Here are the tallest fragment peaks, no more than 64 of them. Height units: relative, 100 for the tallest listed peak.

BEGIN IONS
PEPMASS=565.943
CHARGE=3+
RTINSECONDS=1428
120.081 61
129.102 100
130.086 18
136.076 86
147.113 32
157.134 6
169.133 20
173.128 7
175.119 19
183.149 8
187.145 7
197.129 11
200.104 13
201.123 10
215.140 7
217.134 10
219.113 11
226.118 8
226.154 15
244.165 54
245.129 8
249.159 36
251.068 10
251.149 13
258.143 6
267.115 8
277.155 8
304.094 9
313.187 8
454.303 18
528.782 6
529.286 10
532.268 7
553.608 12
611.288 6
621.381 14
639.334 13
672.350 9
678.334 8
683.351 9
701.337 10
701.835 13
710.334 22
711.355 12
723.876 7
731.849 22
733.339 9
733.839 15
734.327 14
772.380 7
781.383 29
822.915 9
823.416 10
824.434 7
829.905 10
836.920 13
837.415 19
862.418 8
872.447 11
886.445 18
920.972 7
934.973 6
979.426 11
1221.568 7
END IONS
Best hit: YIAQLQHC(cam)VGSYEK
Match confidence: tentative, 60%
Competing matches: none
Neutral mass: 1694.807 Da
Interpreted peaks: y1 (147.113), y8 (979.426), y12^2+ (710.334), b2 (277.155), y1-H2O (129.102), y1-NH3 (130.086), y2-H2O (258.143), y12-H2O^2+ (701.337), b7-NH3 (837.415), b12-H2O^2+ (701.835), a2 (249.159), int(IAQ) (313.187), Y immonium (136.076)

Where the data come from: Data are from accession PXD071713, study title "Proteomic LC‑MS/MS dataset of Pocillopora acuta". Sampled organism(s): Pocillopora acuta. Sample conditions: material: whole larvae (pool of 10); time: stage 4 settler. The protease used was trypsin. Acquired on Q Exactive HF with HCD.